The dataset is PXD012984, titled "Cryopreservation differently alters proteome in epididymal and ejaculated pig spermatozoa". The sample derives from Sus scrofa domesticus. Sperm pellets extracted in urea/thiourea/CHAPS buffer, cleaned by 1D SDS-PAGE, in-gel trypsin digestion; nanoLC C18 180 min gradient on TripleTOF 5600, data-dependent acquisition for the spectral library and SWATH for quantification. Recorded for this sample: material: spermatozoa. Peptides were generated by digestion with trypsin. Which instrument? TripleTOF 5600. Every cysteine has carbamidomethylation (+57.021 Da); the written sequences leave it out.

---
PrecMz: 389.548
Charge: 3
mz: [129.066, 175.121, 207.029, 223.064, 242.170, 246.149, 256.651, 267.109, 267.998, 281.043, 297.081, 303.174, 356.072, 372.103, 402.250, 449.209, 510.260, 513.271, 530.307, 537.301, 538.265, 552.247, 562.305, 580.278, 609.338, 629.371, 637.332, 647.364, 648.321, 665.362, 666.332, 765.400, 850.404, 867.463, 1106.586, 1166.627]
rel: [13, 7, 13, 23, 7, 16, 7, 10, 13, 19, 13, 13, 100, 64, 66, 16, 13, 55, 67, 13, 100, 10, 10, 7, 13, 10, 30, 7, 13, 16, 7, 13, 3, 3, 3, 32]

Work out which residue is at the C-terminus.
That is arginine (R).

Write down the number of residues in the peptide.
10 residues in total.

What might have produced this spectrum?
EHSLAVQVQR [high]

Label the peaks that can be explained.
175.121 -> y1; 267.109 -> b2; 303.174 -> y2; 402.250 -> y3; 449.209 -> b4-H2O; 513.271 -> y4-NH3; 530.307 -> y4; 538.265 -> b5; 609.338 -> a6; 629.371 -> y5; 637.332 -> b6; 765.400 -> b7; 1166.627 -> precursor

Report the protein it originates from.
Cilia- and flagella-associated protein 45 (CFAP45, A0A480NP79), residues 430 to 439 (shared; other genes: 1).